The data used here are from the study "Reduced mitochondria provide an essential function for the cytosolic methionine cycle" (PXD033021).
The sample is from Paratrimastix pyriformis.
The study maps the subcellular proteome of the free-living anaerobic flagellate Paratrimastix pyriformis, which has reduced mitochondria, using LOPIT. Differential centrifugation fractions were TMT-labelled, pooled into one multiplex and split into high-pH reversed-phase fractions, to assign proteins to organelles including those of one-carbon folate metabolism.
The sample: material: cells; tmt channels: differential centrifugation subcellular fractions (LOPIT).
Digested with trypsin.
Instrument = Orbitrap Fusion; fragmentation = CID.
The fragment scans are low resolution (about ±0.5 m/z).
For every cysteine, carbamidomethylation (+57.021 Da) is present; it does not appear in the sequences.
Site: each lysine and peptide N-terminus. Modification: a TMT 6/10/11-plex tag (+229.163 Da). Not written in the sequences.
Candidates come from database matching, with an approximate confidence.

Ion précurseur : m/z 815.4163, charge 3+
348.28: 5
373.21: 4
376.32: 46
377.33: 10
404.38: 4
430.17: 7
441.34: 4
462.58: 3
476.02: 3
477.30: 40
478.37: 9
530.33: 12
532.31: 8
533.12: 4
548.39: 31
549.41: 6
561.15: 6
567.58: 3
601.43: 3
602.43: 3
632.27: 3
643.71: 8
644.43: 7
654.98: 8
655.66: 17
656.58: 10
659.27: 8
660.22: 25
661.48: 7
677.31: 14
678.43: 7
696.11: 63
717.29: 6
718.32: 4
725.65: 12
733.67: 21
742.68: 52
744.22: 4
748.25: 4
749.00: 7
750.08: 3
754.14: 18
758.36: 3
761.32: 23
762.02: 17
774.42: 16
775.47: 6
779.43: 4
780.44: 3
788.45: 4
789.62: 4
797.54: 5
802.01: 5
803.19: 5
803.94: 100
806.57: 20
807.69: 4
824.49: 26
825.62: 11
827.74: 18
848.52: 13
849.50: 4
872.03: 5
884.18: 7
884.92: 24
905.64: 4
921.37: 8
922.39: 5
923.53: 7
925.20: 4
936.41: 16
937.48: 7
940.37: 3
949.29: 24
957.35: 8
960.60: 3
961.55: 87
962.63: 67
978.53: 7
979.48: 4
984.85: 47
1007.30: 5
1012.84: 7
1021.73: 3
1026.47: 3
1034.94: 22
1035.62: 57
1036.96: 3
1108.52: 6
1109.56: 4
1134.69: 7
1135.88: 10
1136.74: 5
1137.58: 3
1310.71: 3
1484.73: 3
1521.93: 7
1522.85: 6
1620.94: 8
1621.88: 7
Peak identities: b7 961.55, b7 isotope 962.63, b11^2 696.11, y11^2 742.68, b16^2 984.85, y1 376.32, y2 477.30, y3 548.39, y5 824.49, b14^2 884.92, b15^2 949.29, b12^2 761.32, b17^2 1034.94, y5-H2O 806.57, y4 677.31, b6 848.52, y3-H2O 530.33, y5 isotope 825.62, y1 isotope 377.33, y2 isotope 478.37, y4 isotope 678.43, y6 923.53, y3 isotope 549.41, y5-H2O isotope 807.69, b6 isotope 849.50, y6-H2O 905.64, b4 602.43
Sequences that fit: {"LTTGDMLPCDGMVFEATK": "99%"}
Modified residues: only the fixed ones
Elemental formula: C100[13C]8H176N22[15N]2O33S3
Precursor mass error: +2.8 ppm
Intensity explained: 51%
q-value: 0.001
Measured neutral mass: 2443.227 Da
Order taken from the database: L1-G4, D5-M6, P8-G11